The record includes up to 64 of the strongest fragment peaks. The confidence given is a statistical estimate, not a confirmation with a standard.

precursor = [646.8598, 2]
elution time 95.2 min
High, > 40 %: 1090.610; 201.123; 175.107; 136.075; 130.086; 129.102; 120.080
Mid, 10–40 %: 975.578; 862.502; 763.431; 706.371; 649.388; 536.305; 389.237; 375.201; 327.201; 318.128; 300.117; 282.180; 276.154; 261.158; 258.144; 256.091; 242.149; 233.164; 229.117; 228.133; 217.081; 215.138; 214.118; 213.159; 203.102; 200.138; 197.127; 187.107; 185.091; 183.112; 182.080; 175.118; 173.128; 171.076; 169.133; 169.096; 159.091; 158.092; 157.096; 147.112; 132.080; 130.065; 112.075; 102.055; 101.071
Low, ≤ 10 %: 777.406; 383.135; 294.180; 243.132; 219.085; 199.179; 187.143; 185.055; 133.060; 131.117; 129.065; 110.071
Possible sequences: {"TTDLVNLFIEK": "99%"}
PTMs: none
Molecular formula: C59H97N13O19
Theoretical neutral mass: 1291.7024 Da
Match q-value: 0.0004
Source protein: Probable glycerol kinase (Bm5353, A0A0H5S9N1)
Protein positions: 240-250
Organism: Brugia malayi
Precursor neutral mass: 1291.705 Da
Fragment matches:
- 102.055: Imm-E
- 120.080: Imm-F
- 129.102: y1-H2O
- 130.086: y1-NH3
- 147.112: y1
- 175.107: a2
- 185.091: b2-H2O
- 200.138: internal-NL-CO
- 201.123: internal-DL-CO
- 203.102: b2
- 213.159: internal-LV
- 214.118: internal-VN
- 215.138: internal-IE-CO
- 217.081: internal-TD
- 228.133: internal-NL
- 229.117: internal-DL
- 233.164: internal-LF-CO
- 243.132: internal-IE
- 258.144: y2-H2O
- 261.158: internal-LF
- 276.154: y2
- 300.117: b3-H2O
- 318.128: b3
- 327.201: internal-LVN
- 375.201: internal-NLF
- 389.237: y3
- 536.305: y4
- 649.388: y5
- 763.431: y6
- 862.502: y7
- 975.578: y8
- 1090.610: y9

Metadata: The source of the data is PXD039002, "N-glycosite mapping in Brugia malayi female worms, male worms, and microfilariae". The sample was obtained from Brugia malayi. Digest: trypsin. Spectra were recorded on Q Exactive using HCD fragmentation.